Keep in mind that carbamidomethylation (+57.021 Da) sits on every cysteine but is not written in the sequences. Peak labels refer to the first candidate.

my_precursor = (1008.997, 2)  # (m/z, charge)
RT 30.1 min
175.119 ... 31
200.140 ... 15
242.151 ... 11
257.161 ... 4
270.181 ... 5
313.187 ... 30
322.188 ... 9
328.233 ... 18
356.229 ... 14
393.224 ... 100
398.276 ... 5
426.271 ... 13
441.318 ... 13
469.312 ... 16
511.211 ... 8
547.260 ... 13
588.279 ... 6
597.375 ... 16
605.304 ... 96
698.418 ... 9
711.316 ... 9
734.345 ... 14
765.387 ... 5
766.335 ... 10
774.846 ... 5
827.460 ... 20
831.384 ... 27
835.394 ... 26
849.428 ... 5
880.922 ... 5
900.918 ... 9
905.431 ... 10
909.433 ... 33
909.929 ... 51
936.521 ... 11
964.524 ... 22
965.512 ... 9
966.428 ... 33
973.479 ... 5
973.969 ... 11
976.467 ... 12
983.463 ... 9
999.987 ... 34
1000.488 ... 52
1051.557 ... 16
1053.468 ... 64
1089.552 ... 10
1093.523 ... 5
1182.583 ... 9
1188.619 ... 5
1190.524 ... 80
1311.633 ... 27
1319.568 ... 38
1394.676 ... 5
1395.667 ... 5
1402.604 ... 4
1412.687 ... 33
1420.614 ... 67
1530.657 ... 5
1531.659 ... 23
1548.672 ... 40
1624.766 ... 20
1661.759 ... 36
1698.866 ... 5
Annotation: {"y1 +R": 175.119, "y2 +F": 322.188, "y3 +A": 393.224, "y5 +PD": 605.304, "y6 +E": 734.345, "y7 +T": 835.394, "y8 +M": 966.428, "y9 +S": 1053.468, "y10 +H": 1190.524, "y11 +E": 1319.568, "y12 +T": 1420.614, "y13 +Q": 1548.672, "y13²⁺": 774.846, "y14 +L": 1661.759, "y14²⁺": 831.384, "y15²⁺ +V": 880.922, "y16²⁺ +G": 909.433, "y17²⁺ +K": 973.479, "b2 +AK": 200.140, "b3 +G": 257.161, "b4 +V": 356.229, "b5 +L": 469.312, "b6 +Q": 597.375, "b7 +T": 698.418, "b8 +E": 827.460, "b9 +H": 964.524, "b10 +S": 1051.557, "b11 +M": 1182.583, "b13 +TE": 1412.687, "b15 +PD": 1624.766, "y5-NH3": 588.279, "y12-H2O": 1402.604, "y13-H2O": 1530.657, "y13-NH3": 1531.659, "y13-NH3²⁺": 766.335, "y16-NH3²⁺": 900.918, "b13-H2O": 1394.676, "b13-NH3": 1395.667, "a4": 328.233, "a5": 441.318, "a9": 936.521, "parent-H2O²⁺": 999.987, "parent-NH3²⁺": 1000.488, "internal LQ": 242.151, "internal GVL": 270.181, "internal KGVL": 398.276, "y16²⁺ M+1": 909.929}
Peptide: AKGVLQTEHSMTEPDAFR (prob. 99%)
Calculated mass: 2015.9735 Da | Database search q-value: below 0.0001 | From protein: Transcriptional regulatory protein PdtaR (FRAAL4619, Q0RGX5) | Species: Frankia alni | Residues whose order the peaks leave open: P14-D15

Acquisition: Species of origin: Frankia alni ACN14a. Enzyme: trypsin. Source instrument: Q Exactive.